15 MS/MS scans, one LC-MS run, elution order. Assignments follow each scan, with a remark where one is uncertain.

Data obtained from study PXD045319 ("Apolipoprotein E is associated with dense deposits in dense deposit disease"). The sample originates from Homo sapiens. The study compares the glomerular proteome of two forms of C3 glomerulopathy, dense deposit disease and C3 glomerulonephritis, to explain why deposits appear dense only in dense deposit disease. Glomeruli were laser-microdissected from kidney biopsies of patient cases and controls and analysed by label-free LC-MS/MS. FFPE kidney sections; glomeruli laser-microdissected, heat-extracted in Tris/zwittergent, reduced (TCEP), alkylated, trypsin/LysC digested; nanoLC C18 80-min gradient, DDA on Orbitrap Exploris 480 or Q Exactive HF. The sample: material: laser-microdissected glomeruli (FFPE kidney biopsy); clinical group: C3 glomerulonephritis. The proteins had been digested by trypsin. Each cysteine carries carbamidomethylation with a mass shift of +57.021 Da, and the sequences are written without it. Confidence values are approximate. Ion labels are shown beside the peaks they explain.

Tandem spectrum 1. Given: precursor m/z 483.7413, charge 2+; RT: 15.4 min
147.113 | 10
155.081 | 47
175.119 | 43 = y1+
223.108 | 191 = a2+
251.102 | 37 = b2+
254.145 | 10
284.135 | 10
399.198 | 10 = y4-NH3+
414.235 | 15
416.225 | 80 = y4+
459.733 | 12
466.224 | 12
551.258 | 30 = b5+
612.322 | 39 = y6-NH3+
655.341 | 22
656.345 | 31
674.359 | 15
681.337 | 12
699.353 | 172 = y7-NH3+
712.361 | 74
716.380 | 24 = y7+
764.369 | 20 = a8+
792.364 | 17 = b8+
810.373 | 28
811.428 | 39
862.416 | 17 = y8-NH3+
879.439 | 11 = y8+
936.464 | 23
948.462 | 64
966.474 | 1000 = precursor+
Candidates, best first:
- SYSGRPGSR (very strong)
Modifications: none | Specificity: one end was not made by the enzyme | Residues the ladder does not order: S3-R5, P6-S8

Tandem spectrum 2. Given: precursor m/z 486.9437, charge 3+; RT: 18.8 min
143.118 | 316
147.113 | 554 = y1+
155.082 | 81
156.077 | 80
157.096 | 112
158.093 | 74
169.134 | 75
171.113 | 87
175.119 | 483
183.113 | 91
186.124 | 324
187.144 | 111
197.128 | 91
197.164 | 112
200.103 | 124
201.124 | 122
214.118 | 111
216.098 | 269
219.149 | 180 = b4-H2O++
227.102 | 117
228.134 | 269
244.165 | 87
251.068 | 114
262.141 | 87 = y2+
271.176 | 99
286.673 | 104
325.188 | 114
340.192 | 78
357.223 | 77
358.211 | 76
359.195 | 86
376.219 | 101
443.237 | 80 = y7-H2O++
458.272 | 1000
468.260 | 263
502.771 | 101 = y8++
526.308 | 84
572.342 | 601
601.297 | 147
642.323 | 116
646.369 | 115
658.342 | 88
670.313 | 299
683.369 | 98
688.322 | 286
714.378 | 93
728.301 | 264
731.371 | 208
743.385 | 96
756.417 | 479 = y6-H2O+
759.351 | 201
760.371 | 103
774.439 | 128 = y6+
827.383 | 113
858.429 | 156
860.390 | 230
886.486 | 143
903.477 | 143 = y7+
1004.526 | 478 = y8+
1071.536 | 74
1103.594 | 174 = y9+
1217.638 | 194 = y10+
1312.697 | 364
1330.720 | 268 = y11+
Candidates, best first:
- KLNVTEQEK(+14.02)IDK (moderate)
- KLNVTEQE(+14.02)KIDK (very weak)

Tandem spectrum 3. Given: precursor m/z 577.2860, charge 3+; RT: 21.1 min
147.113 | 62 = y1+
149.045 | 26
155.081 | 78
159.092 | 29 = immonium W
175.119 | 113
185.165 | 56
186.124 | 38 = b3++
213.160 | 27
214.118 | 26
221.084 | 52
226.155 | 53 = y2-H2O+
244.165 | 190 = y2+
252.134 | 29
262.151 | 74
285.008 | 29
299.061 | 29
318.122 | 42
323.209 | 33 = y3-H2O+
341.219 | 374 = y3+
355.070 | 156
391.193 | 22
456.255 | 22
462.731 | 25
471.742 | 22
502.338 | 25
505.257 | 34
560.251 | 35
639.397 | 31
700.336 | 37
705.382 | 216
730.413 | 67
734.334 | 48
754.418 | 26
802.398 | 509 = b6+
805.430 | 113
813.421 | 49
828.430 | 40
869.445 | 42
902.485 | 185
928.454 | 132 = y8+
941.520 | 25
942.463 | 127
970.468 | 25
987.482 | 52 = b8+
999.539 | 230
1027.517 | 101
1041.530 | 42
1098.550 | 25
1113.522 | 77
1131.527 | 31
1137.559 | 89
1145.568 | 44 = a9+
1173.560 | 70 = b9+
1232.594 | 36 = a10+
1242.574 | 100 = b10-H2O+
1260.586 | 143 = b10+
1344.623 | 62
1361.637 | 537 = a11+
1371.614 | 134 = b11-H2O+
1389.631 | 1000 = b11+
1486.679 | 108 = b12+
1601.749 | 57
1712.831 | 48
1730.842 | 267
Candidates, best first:
- RITCRN(+0.98)GQWSEPPK (strong)
Modifications: deamidation on N6 | Residues the ladder does not order: R1-T3, C4-N6, G7-Q8

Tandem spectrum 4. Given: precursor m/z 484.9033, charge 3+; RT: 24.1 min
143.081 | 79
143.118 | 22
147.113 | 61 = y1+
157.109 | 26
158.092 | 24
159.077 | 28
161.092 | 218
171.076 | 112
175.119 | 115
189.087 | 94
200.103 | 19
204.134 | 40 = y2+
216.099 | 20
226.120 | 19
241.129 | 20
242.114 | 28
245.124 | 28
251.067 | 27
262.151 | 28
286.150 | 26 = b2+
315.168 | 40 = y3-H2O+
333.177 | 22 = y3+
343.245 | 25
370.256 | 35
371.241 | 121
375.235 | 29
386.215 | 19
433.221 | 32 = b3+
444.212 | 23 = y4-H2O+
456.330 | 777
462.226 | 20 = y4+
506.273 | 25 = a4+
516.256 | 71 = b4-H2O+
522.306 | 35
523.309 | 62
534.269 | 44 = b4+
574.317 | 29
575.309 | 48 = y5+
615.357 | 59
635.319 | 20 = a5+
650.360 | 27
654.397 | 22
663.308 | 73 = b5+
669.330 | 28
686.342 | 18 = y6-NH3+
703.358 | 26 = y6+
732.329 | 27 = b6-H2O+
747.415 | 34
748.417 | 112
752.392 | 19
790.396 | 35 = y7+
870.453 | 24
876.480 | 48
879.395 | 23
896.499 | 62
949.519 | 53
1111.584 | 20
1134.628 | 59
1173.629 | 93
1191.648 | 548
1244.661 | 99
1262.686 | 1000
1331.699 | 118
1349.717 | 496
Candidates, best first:
- REFTESQLQ(+0.98)EGK (strong)
- REFTESQ(+0.98)LQEGK (very weak)
Modifications: deamidation on Q9 | Residues the ladder does not order: R1-E2

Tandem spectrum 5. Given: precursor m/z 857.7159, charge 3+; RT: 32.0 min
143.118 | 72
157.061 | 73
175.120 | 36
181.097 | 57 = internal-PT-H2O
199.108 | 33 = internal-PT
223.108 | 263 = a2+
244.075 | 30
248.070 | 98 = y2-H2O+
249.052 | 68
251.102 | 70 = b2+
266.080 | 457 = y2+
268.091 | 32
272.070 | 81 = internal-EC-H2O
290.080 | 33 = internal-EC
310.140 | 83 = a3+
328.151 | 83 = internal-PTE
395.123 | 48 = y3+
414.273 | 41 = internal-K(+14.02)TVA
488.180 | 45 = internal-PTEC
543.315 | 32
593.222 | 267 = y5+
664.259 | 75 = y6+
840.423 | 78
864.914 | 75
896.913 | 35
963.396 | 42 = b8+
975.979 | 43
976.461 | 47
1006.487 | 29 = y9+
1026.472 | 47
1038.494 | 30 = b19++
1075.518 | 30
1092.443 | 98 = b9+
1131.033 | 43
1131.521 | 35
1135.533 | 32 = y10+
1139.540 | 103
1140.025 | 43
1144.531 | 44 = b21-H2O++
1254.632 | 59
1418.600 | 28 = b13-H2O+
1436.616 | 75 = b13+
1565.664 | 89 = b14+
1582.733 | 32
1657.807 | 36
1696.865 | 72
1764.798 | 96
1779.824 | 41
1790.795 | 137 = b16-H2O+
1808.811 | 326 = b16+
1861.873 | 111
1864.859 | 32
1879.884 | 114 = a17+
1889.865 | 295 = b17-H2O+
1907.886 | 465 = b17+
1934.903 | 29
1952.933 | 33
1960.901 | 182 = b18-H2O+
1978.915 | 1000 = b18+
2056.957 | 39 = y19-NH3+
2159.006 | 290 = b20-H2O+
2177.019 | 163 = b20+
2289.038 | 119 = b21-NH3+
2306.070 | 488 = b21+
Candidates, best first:
- SYSCQVTHEGSTVEK(+14.02)TVAPTECS (strong)
Modifications: methylation on K15 | Residues the ladder does not order: S1-Y2, S3-H8, G10-V13, K15-T16, C22-S23

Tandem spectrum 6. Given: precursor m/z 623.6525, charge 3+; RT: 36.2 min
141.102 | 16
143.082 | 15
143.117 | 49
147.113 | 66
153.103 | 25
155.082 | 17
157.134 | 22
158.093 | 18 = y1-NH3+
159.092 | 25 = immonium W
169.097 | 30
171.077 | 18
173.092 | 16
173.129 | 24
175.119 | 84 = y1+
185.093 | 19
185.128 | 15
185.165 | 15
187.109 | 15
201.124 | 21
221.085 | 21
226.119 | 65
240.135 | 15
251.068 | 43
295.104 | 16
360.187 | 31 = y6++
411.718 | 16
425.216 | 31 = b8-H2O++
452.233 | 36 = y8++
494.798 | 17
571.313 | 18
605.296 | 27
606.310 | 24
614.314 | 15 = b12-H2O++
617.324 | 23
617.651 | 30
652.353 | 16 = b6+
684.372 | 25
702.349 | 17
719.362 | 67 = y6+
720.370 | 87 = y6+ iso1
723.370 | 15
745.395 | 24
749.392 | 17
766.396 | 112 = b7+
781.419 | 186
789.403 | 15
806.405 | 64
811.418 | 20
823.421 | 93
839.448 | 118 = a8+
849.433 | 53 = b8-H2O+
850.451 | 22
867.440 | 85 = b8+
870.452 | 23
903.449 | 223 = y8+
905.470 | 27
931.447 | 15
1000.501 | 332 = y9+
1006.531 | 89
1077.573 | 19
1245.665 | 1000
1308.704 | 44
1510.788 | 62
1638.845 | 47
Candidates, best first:
- HRTVGTNTPPSPGFGWR via the M+2 peak (strong)
Modifications: none | Residues the ladder does not order: H1-T6, P10-S11, P12-W16

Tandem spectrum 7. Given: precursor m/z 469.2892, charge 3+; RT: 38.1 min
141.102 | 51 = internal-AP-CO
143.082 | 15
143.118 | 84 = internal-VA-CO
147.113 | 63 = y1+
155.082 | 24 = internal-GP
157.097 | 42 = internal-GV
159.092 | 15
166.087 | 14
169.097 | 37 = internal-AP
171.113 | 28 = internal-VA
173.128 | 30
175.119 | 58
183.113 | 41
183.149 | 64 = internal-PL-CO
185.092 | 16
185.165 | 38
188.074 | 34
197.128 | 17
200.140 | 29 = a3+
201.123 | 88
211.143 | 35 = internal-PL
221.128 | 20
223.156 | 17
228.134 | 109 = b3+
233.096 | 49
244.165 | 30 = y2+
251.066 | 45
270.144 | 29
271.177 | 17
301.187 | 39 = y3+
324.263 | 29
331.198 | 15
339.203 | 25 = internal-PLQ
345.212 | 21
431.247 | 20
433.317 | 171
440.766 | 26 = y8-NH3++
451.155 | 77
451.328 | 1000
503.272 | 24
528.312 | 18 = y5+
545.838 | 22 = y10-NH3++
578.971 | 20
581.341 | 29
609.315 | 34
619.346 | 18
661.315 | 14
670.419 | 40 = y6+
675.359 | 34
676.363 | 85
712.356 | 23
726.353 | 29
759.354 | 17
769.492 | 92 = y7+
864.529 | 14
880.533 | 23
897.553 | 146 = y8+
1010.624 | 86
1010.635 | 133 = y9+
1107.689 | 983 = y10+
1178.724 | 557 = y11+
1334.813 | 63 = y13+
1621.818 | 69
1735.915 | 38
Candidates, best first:
- AGVAPLQVK(+14.02)VQGPK (strong)
Modifications: methylation on K9 | Residues the ladder does not order: G2-V3, V10-Q11

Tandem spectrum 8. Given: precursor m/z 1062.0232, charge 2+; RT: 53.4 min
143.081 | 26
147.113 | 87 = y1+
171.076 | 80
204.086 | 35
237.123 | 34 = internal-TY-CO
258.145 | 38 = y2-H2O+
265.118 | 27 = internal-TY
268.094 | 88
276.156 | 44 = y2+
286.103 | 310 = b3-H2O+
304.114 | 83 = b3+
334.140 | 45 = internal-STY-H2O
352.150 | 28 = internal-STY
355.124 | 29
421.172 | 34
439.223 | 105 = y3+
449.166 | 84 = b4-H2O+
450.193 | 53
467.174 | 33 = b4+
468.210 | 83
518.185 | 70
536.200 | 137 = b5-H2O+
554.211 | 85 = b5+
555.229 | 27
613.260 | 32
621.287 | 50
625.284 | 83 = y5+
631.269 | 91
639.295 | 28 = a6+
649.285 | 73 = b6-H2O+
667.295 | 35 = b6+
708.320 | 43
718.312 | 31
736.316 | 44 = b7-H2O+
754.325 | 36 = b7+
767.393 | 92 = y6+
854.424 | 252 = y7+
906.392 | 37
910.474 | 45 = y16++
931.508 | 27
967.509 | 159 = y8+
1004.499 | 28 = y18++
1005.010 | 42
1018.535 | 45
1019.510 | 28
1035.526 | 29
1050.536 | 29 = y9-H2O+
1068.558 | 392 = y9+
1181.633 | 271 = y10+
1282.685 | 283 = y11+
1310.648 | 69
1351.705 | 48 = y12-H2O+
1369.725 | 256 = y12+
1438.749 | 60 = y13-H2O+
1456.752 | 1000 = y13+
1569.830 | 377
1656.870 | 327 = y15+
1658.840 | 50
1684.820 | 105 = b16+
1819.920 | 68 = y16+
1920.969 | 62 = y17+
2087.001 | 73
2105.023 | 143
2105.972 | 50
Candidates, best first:
- DSTYSLSSTLTLSK(+14.02)ADYEK (moderate)
- DSTYSLSSTLTLSKAD(+14.02)YEK (very weak)

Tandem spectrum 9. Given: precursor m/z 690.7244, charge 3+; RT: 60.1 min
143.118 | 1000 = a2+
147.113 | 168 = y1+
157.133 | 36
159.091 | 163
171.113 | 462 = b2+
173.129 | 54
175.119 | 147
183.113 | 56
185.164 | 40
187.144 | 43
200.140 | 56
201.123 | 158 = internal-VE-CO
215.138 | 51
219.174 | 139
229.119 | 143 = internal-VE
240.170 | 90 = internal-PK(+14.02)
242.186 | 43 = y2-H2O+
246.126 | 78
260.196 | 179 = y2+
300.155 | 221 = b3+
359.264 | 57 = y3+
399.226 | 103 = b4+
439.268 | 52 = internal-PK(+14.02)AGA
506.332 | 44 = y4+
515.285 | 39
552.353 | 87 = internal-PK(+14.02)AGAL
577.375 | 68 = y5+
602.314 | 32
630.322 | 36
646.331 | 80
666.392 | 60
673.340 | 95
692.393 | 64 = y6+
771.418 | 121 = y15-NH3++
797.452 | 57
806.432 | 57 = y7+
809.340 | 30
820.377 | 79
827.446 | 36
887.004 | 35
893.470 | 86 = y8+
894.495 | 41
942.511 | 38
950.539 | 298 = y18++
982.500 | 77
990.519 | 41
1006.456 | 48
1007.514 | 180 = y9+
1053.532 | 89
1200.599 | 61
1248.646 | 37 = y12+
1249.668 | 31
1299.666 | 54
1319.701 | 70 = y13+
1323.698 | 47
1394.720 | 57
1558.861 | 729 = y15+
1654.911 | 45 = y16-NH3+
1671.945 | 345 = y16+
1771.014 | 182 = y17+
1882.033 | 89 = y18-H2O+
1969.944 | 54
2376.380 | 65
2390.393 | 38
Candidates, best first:
- AVEVLPK(+14.02)AGALNSNDAFVLK (strong)
Modifications: methylation on K7 | Residues the ladder does not order: A1-V2, P6-K7, G9-L11

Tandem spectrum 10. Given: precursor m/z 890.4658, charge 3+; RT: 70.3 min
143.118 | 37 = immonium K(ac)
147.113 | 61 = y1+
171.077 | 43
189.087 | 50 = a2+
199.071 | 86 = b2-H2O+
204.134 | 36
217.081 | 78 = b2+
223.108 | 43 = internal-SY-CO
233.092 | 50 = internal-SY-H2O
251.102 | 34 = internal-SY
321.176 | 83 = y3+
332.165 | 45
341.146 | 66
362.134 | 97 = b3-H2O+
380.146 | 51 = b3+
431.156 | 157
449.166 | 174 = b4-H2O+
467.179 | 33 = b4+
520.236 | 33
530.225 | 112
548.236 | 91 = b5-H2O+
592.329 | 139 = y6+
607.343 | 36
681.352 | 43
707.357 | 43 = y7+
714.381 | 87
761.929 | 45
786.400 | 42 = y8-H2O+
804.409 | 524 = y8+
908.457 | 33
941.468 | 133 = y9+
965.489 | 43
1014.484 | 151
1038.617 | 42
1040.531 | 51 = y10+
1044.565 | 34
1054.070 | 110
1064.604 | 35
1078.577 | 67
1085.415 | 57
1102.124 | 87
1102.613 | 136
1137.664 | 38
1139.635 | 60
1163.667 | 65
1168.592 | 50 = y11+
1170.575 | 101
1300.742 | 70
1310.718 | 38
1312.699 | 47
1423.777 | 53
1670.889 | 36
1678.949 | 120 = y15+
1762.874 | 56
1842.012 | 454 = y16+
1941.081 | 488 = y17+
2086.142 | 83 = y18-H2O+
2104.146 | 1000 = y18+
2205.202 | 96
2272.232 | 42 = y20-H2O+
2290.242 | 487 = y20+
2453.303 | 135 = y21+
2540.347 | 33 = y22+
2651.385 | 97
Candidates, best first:
- ESYSVYVYK(+42.01)VLKQVHPDTGISSK (weak)
- ESYSVYVYKVLK(+42.01)QVHPDTGISSK (weak)

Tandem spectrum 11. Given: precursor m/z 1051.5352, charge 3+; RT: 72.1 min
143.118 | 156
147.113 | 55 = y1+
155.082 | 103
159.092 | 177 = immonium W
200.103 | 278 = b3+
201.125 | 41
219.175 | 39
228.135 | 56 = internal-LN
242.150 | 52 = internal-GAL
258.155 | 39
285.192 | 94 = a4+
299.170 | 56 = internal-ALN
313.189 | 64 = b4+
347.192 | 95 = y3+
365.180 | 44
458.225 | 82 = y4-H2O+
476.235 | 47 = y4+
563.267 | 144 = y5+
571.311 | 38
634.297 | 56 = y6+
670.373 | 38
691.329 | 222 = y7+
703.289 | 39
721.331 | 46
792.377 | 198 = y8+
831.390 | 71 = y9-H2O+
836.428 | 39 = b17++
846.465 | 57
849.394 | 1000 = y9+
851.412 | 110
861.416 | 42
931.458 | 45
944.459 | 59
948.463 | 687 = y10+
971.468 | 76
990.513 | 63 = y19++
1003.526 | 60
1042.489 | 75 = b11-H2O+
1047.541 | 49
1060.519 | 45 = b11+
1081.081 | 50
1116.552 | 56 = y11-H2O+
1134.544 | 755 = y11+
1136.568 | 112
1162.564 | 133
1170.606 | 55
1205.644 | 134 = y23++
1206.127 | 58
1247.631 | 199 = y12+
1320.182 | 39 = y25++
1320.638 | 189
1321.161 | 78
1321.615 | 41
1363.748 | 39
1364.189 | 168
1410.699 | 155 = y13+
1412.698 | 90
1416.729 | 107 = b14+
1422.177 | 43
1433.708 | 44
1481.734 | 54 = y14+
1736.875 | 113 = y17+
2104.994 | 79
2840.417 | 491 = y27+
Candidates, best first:
- AGALNSNDAFVLK(+14.02)TPSAAYLWVGTGASEAEK (strong)
Modifications: methylation on K13 | Residues the ladder does not order: A1-A3, N5-S6, N7-D8, A9-V11, K13-T14, P15-A17, A29-E30

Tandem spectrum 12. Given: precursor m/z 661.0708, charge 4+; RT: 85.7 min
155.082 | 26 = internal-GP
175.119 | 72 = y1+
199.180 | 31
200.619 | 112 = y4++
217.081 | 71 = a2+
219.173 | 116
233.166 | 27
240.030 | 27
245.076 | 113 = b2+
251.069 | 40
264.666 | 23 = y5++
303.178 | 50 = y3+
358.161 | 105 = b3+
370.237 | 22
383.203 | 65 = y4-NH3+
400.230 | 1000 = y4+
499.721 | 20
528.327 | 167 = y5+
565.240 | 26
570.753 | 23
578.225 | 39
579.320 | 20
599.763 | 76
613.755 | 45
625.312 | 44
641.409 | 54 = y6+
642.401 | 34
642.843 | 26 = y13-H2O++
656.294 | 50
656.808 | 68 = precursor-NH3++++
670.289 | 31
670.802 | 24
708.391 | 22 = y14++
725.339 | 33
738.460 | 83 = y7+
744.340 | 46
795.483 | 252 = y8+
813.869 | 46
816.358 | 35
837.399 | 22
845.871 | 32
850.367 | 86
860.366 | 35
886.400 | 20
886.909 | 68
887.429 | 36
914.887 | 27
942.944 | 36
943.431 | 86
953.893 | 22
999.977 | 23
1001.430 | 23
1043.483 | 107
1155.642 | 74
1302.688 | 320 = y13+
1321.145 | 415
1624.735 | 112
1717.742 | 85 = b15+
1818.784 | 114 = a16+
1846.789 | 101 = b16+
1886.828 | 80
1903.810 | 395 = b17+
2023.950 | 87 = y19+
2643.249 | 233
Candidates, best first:
- DELLFPSWEALFSGSEGPLKPGAR + a calcium ion in place of two protons (+37.947 Da) (site open) (strong)

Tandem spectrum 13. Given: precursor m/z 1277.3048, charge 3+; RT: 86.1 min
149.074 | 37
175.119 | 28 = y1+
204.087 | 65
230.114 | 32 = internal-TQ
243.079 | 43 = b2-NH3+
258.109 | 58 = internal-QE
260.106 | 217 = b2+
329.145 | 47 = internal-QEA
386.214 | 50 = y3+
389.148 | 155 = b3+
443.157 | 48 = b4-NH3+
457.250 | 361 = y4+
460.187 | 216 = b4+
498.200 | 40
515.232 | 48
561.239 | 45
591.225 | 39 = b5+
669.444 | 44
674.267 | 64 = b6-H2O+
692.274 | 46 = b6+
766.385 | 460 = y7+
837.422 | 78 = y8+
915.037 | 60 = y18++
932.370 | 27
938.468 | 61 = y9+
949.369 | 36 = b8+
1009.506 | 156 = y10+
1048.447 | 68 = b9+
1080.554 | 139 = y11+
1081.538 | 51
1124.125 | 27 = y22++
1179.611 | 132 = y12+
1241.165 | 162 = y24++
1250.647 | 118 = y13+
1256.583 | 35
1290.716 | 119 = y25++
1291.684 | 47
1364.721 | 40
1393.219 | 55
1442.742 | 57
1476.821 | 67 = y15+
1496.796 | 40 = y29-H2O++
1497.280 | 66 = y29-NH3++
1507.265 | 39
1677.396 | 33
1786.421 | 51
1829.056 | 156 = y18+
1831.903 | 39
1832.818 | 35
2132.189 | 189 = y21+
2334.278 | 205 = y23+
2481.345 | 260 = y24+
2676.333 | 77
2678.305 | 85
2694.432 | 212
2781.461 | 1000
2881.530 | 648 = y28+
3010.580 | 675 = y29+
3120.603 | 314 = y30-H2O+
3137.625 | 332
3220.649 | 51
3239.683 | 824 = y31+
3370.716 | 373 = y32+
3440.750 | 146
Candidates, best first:
- MQEAMTQEVSDVFSDTTTPIK(+14.02)LLAVAATAPPDAPNR (strong)
Modifications: methylation on K21 | Residues the ladder does not order: M1-Q2, S10-D11, P19-K21, P30-D32, P34-N35

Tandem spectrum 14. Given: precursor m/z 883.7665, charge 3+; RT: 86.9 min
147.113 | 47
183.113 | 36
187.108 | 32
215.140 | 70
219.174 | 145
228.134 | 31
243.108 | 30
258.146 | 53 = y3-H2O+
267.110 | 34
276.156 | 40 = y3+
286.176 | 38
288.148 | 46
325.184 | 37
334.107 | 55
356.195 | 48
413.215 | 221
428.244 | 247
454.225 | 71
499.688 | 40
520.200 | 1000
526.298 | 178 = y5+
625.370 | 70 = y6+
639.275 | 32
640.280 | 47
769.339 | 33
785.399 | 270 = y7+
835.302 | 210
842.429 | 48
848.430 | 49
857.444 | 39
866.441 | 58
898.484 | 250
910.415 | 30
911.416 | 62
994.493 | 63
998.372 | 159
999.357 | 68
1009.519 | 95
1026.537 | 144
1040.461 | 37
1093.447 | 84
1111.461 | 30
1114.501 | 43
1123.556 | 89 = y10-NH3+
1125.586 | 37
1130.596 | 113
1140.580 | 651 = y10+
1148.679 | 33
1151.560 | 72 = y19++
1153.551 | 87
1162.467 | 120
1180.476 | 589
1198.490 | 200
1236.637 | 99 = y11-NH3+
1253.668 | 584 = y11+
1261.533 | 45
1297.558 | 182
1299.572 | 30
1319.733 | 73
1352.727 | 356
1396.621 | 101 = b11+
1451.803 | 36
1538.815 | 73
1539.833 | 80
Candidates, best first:
- AEFCVCVCR(+14.02)ISLGR(+14.02)QCVHLSGL (very weak)
- AE(+14.02)FCVCVCRISLGR(+14.02)QCVHLSGL (very weak)

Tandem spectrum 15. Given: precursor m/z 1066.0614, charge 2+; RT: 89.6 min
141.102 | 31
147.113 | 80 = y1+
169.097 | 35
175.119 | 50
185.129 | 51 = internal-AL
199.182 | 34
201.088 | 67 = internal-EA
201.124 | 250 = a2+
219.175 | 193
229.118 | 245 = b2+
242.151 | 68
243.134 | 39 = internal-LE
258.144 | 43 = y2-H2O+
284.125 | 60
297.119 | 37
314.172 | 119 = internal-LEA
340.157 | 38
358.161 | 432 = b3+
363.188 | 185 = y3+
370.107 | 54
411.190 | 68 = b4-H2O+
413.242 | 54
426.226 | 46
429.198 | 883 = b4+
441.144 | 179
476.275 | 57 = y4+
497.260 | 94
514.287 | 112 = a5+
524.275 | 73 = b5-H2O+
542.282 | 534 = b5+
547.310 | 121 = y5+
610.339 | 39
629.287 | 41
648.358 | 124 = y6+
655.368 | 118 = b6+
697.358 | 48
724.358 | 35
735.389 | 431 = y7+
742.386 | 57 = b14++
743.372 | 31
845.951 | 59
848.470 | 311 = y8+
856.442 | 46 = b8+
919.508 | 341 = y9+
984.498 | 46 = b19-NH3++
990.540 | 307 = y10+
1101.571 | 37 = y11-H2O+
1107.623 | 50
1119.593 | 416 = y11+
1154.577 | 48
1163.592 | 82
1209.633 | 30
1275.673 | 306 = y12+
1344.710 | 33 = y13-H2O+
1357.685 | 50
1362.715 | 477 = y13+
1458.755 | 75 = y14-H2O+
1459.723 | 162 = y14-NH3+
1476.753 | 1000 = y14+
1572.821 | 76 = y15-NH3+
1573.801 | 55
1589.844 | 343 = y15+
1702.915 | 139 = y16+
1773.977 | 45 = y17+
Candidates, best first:
- DLEALLNSK(+27.99)EAALSTALSEK (strong)
Modifications: formylation on K9 | Residues the ladder does not order: D1-L2, S18-E19